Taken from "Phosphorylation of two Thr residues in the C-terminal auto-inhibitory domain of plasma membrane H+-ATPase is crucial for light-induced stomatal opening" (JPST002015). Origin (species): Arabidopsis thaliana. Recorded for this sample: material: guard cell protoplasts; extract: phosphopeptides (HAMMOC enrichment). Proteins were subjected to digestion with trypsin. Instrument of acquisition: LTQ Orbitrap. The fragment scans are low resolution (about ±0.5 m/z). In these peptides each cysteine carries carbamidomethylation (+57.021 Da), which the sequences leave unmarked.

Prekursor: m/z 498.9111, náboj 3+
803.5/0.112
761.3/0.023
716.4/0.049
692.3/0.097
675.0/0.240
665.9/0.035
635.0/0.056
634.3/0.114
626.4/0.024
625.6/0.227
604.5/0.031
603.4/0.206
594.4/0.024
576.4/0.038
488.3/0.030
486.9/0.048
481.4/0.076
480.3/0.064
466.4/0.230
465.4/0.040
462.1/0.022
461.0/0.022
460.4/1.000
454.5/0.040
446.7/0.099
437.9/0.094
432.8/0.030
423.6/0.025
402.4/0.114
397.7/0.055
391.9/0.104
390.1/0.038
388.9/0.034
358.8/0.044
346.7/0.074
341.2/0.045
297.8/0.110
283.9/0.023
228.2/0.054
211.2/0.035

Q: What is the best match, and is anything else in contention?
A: ARPS[+79.9663]AESLDELVK
Est. probability: 99%
Other possibilities: none

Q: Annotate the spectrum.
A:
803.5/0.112 y7
761.3/0.023 b7-H2O
716.4/0.049 y6
692.3/0.097 b6
675.0/0.240 b12++
665.9/0.035 ?
635.0/0.056 ?
634.3/0.114 y11++
626.4/0.024 ?
625.6/0.227 ?
604.5/0.031 y5 isotope
603.4/0.206 y5
594.4/0.024 b6-H3PO4
576.4/0.038 b11-H3PO4++
488.3/0.030 y4
486.9/0.048 ?
481.4/0.076 ?
480.3/0.064 ?
466.4/0.230 prec-H3PO4+++
465.4/0.040 b5-H3PO4
462.1/0.022 ?
461.0/0.022 ?
460.4/1.000 ?
454.5/0.040 ?
446.7/0.099 b8++
437.9/0.094 b8-H2O++
432.8/0.030 ?
423.6/0.025 ?
402.4/0.114 y7++
397.7/0.055 b8-H3PO4++
391.9/0.104 ?
390.1/0.038 b7++
388.9/0.034 ?
358.8/0.044 y6++
346.7/0.074 b6++
341.2/0.045 ?
297.8/0.110 b6-H3PO4++
283.9/0.023 ?
228.2/0.054 ?
211.2/0.035 b2-NH3

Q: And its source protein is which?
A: Monodehydroascorbate reductase 1, peroxisomal (MDAR1, Q9LFA3), residues 413 to 425 (other genes whose proteins hold it: 1).

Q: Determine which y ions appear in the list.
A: y4, y5, y6, y7 and y11.

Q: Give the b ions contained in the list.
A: b6, b7, b8 and b12.

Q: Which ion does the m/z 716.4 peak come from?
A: The ion y6 accounts for m/z 716.4: the last 6 residues (LDELVK), charge 1+.